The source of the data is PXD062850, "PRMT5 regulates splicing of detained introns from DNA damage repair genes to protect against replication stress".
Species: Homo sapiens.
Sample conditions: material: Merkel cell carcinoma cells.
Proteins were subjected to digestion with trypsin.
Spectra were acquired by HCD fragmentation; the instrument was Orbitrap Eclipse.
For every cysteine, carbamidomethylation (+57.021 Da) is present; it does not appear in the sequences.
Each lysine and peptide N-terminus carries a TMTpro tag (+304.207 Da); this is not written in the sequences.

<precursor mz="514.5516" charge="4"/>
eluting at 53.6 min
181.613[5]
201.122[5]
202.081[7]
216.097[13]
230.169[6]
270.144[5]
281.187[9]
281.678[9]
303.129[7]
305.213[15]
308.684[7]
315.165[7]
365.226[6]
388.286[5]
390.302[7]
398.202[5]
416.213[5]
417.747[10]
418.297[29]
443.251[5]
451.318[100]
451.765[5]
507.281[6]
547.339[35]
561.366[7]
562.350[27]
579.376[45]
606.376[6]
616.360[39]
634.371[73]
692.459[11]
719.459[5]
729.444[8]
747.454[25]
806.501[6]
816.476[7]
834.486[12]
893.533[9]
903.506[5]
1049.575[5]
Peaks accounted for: 201.122 [int. SL], 202.081 [int. SN], 216.097 [int. SQ], 281.678 [y2-17^2], 303.129 [int. SSQ], 305.213 [tag ion], 315.165 [int. LSN], 390.302 [a1], 416.213 [int. LSSQ], 418.297 [b1], 451.318 [y1], 547.339 [b2], 561.366 [y2-18], 562.350 [y2-17], 579.376 [y2], 606.376 [a3], 616.360 [b3-18], 634.371 [b3], 692.459 [y3], 719.459 [a4], 729.444 [b4-18], 747.454 [b4], 806.501 [y4], 816.476 [b5-18], 834.486 [b5], 893.533 [y5], 903.506 [b6-18], 1049.575 [b7]
Candidate sequences:
#1 IESLSSQLSNLQK, 99%
Mods: only the fixed ones
Formula: C77[13C]14H157N19[15N]4O29
Calculated monoisotopic mass: 2054.1869 Da
Matched intensity: 88%
Bonds covered: 11 of 12
From protein: Lamin-B1 (LMNB1, P20700)
Protein's organism: Homo sapiens
Measured neutral mass: 2054.177 Da